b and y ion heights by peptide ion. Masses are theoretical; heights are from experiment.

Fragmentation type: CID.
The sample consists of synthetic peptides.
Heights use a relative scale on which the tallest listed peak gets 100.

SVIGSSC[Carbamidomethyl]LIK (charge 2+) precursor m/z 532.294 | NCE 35
187.108	12	b2
260.197	2	y2
300.192	9	b3
354.191	1	y6(2+)
357.213	3	b4
373.281	1	y3
382.702	1	y7(2+)
439.244	100	y8(2+)
444.245	2	b5
488.778	1	y9(2+)
533.312	1	y4
620.344	6	y5
691.308	1	b7
707.376	10	y6
764.397	45	y7
804.392	2	b8
877.481	43	y8
917.476	9	b9
976.550	1	y9

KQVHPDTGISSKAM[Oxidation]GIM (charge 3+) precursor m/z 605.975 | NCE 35
247.148	1	b4(2+)
257.161	1	b2
263.142	11	y2
320.164	1	y3
353.188	6	b6(2+)
356.229	1	b3
377.185	1	y7(2+)
403.711	4	b7(2+)
420.701	1	y8(2+)
432.222	7	b8(2+)
467.199	2	y4
477.243	3	y9(2+)
488.764	30	b9(2+)
493.288	21	b4
532.280	18	b10(2+)
538.236	3	y5
556.278	84	y11(2+)
575.796	4	b11(2+)
590.341	5	b5
613.791	1	y12(2+)
639.844	3	b12(2+)
662.318	28	y13(2+)
666.331	5	y6
675.362	5	b13(2+)
705.368	3	b6
730.847	2	y14(2+)
748.880	13	b14(2+)
753.363	23	y7
777.391	31	b15(2+)
780.381	2	y15(2+)
806.416	1	b7
833.933	100	b16(2+)
840.395	26	y8
844.411	10	y16(2+)
863.437	4	b8
953.479	3	y9
976.521	3	b9
1010.501	3	y10
1063.553	1	b10
1111.549	3	y11
1150.585	1	b11
1226.576	1	y12
1278.680	1	b12
1323.628	1	y13
1460.687	1	y14

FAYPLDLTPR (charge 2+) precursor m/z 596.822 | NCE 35
175.119	1	y1
219.113	10	b2
272.172	4	y2
357.711	1	y6(2+)
373.219	8	y3
382.176	25	b3
406.237	12	y7(2+)
479.229	2	b4
486.303	5	y4
487.769	68	y8(2+)
523.287	1	y9(2+)
592.313	1	b5
601.330	1	y5
707.340	2	b6
714.414	3	y6
811.467	100	y7
820.424	6	b7
921.472	3	b8
974.531	15	y8
1018.524	1	b9
1045.568	1	y9

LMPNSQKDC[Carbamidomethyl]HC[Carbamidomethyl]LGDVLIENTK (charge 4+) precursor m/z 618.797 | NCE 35
245.132	12	b2
246.127	2	y4(2+)
248.160	1	y2
302.669	8	y5(2+)
342.185	1	b3
359.211	13	y6(2+)
362.203	3	y3
400.210	2	b7(2+)
404.515	1	b10(3+)
408.745	2	y7(2+)
456.228	1	b4
466.258	1	y8(2+)
466.906	1	y12(3+)
491.246	28	y4
494.769	3	y9(2+)
495.553	1	b12(3+)
514.560	2	b13(3+)
520.250	2	y13(3+)
537.739	2	b9(2+)
543.260	4	b5
551.311	4	y10(2+)
585.925	7	b15(3+)
601.291	9	y15(3+)
604.330	59	y5
606.268	13	b10(2+)
631.326	1	y11(2+)
671.318	1	b6
672.987	3	y17(3+)
686.284	1	b11(2+)
699.856	2	y12(2+)
704.329	4	b18(3+)
717.414	17	y6
742.343	5	b19(3+)
742.826	5	b12(2+)
771.337	2	b13(2+)
779.871	3	y13(2+)
799.413	4	b7
816.483	2	y7
828.850	26	b14(2+)
837.385	1	y14(2+)
878.384	100	b15(2+)
901.432	1	y15(2+)
914.440	1	b8
931.509	1	y8
934.926	38	b16(2+)
988.531	1	y9
991.468	2	b17(2+)
1055.990	1	b18(2+)
1065.999	1	y18(2+)
1074.471	1	b9

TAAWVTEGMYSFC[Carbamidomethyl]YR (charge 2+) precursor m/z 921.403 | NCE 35
338.182	5	y2
430.208	9	b4
498.213	29	y3
529.277	15	b5
542.223	1	y8(2+)
606.744	1	y9(2+)
630.325	5	b6
645.281	40	y4
657.268	2	y10(2+)
706.802	3	y11(2+)
732.313	72	y5
759.367	16	b7
799.842	18	y12(2+)
816.389	9	b8
835.361	11	y13(2+)
870.879	2	y14(2+)
895.377	69	y6
947.429	19	b9
1026.417	21	y7
1083.439	89	y8
1110.492	34	b10
1197.525	16	b11
1212.481	32	y9
1313.529	100	y10
1344.593	8	b12
1412.597	34	y11
1504.624	7	b13
1598.677	3	y12
1667.687	4	b14
1669.714	1	y13
1740.751	1	y14

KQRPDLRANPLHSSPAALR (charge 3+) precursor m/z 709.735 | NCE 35
207.135	1	b3(2+)
255.661	1	b4(2+)
257.161	1	b2
264.169	1	y5(2+)
288.203	1	y2
313.174	1	b5(2+)
351.201	1	y7(2+)
359.240	1	y3
413.262	3	b3
419.730	2	y8(2+)
430.277	1	y4
476.272	1	y9(2+)
483.286	2	b8(2+)
510.315	1	b4
524.799	1	y10(2+)
527.330	3	y5
540.307	2	b9(2+)
581.820	2	y11(2+)
588.833	2	b10(2+)
614.362	3	y6
617.339	2	y12(2+)
625.342	37	b5
645.375	8	b11(2+)
695.389	2	y13(2+)
701.394	17	y7
738.426	1	b6
751.931	100	y14(2+)
757.421	1	b13(2+)
800.937	1	b14(2+)
809.445	1	y15(2+)
838.453	7	y8
849.463	2	b15(2+)
857.971	8	y16(2+)
894.527	1	b7
920.500	4	b17(2+)
951.537	1	y9
977.042	5	b18(2+)
1048.590	3	y10
1079.607	1	b9
1162.633	1	y11
1176.660	1	b10
1233.670	1	y12
1289.744	1	b11

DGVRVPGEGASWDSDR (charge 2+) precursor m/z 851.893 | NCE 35
272.124	1	b3
290.146	1	y2
377.178	7	y3
428.225	2	b4
434.220	1	b9(2+)
447.191	1	y8(2+)
492.205	1	y4
511.712	1	y9(2+)
513.254	1	b11(2+)
527.294	2	b5
540.223	1	y10(2+)
588.749	1	y11(2+)
606.294	1	b12(2+)
624.346	1	b6
638.284	1	y12(2+)
678.284	1	y5
681.368	1	b7
716.334	1	y13(2+)
764.837	1	b15(2+)
765.316	1	y6
765.868	2	y14(2+)
794.379	100	y15(2+)
810.410	7	b8
836.353	2	y7
867.432	1	b9
893.375	7	y8
938.469	1	b10
1022.417	1	y9
1025.501	1	b11
1079.439	1	y10
1176.492	9	y11
1211.580	5	b12
1275.560	3	y12
1326.607	12	b13
1413.639	3	b14
1431.661	1	y13
1528.666	6	b15
1530.729	1	y14

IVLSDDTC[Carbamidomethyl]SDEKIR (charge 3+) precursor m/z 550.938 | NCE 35
175.119	1	y1
208.653	1	y3(2+)
213.160	9	b2
273.174	1	y4(2+)
288.203	1	y2
326.244	1	b3
374.203	1	y6(2+)
413.276	1	b4
416.298	1	y3
454.219	1	y7(2+)
504.743	1	y8(2+)
528.303	1	b5
545.341	1	y4
562.256	1	y9(2+)
619.770	4	y10(2+)
643.330	1	b6
660.367	1	y5
663.286	20	y11(2+)
682.306	1	b12(2+)
719.828	100	y12(2+)
738.848	1	b13(2+)
744.377	1	b7
747.400	1	y6
769.362	7	y13(2+)
904.408	1	b8
907.430	1	y7
1008.478	1	y8
1106.467	1	b10
1123.505	1	y9
1235.510	1	b11
1238.532	1	y10
1363.605	1	b12

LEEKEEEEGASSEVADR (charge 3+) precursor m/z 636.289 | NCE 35
243.134	11	b2
290.146	16	y2
295.151	1	y5(2+)
338.667	3	y6(2+)
361.183	54	y3
372.177	6	b3
379.682	1	b6(2+)
382.183	13	y7(2+)
417.701	2	y8(2+)
444.203	3	b7(2+)
446.212	6	y9(2+)
460.251	83	y4
500.271	6	b4
508.725	25	b8(2+)
510.733	8	y10(2+)
537.235	18	b9(2+)
572.754	100	b10(2+)
575.255	6	y11(2+)
589.294	46	y5
616.270	73	b11(2+)
629.314	4	b5
659.786	15	b12(2+)
676.326	66	y6
704.297	1	y13(2+)
724.307	81	b13(2+)
758.357	8	b6
763.358	82	y7
768.345	4	y14(2+)
773.841	70	b14(2+)
809.360	46	b15(2+)
832.866	32	y15(2+)
834.395	14	y8
866.873	12	b16(2+)
887.399	12	b7
891.417	15	y9
897.387	4	y16(2+)
1016.442	19	b8
1020.459	2	y10
1073.463	6	b9
1144.500	16	b10
1231.532	4	b11
1318.564	1	b12
1407.587	1	y13
1447.607	1	b13

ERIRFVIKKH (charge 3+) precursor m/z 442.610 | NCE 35
156.077	21	y1
200.121	1	b3(2+)
206.637	1	y3(2+)
263.179	1	y4(2+)
278.172	1	b4(2+)
284.172	1	y2
286.151	1	b2
351.706	1	b5(2+)
386.247	1	y6(2+)
399.235	6	b3
401.240	2	b6(2+)
412.267	2	y3
457.782	2	b7(2+)
464.298	1	y7(2+)
521.830	14	b8(2+)
555.336	1	b4
585.877	100	b9(2+)
624.419	1	y5
702.405	1	b5
771.488	1	y6
801.473	1	b6
914.557	1	b7
1042.652	1	b8

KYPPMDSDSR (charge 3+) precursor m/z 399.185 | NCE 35
175.119	9	y1
189.093	1	y3(2+)
195.113	4	b3(2+)
232.609	15	y4(2+)
243.639	18	b4(2+)
262.151	28	y2
290.122	34	y5(2+)
292.166	31	b2
309.159	26	b5(2+)
355.642	8	y6(2+)
366.673	35	b6(2+)
377.178	35	y3
389.218	32	b3
404.169	4	y7(2+)
410.189	22	b7(2+)
452.695	22	y8(2+)
464.210	44	y4
467.702	12	b8(2+)
486.271	100	b4
511.218	10	b9(2+)
534.227	10	y9(2+)
579.237	83	y5
617.312	29	b5
710.277	2	y6
732.339	8	b6
807.330	1	y7
819.371	1	b7
904.383	1	y8
934.398	1	b8